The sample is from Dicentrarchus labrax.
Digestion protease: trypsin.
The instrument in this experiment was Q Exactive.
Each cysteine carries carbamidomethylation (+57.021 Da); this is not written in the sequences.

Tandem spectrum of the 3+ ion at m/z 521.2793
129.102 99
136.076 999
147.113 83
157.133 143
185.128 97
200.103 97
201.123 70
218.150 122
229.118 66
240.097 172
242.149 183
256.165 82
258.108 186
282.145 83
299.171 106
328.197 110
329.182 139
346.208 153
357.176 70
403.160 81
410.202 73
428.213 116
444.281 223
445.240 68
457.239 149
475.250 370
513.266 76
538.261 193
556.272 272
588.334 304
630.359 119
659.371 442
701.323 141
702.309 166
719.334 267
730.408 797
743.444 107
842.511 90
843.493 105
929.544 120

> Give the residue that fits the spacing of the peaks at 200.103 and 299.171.
Observed difference: 99.068. Matching residue: valine (V). Residue mass: 99.068.

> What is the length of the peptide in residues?
Number of residues: 14.

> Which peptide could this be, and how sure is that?
* QAVEQYLAAIEQAK, secure, 99%

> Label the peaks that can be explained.
y1-H2O at 129.102, imm. Y at 136.076, y1 at 147.113, internal-LA-CO at 157.133, internal-LA at 185.128, b2 at 200.103, y2-NH3 at 201.123, y2 at 218.150, internal-VE at 229.118, internal-EQ-H2O at 240.097, internal-LAA at 256.165, internal-EQ at 258.108, b3-NH3 at 282.145, b3 at 299.171, y3-H2O at 328.197, y3-NH3 at 329.182, y3 at 346.208, internal-VEQ at 357.176, b4-H2O at 410.202, b4 at 428.213, y4-H2O at 457.239, y4 at 475.250, b5-H2O at 538.261, b5 at 556.272, y5 at 588.334, y6 at 659.371, b6-H2O at 701.323, b6-NH3 at 702.309, b6 at 719.334, y7 at 730.408, y8 at 843.493